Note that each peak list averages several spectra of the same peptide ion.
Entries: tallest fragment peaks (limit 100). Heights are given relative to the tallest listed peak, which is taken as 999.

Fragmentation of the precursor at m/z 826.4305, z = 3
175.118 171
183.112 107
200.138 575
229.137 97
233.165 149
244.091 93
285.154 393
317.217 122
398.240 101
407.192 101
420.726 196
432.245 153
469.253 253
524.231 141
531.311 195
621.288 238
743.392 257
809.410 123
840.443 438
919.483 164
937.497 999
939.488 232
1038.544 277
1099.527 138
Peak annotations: 317.217 -> y3 +GLK | 432.245 -> y4 +N[Deamidated] | 531.311 -> y5 +V | 743.392 -> y7 +PD | 840.443 -> y8 +P | 420.726 -> y8^2 | 937.497 -> y9 +P | 469.253 -> y9^2 | 1038.544 -> y10 +T | 285.154 -> b3 +NLG | 398.240 -> b4 +I | 1099.527 -> b10 | 200.138 -> a2 | 244.091 -> DQ internal | 407.192 -> PPPD internal | 524.231 -> PPDVN[Deamidated] internal | 621.288 -> PPPDVN[Deamidated] internal
Candidate sequences: {"NLGIELTDDQLNITPPPDVN[Deamidated]GLK": "secure, 99%"}
Modifications: deamidation on N20; Formula: C108H177N27O39; Theoretical neutral mass: 2476.2697 Da; Bond coverage: 10 of 22; Species: Escherichia coli

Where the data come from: Source species: Escherichia coli. Frag. method: HCD.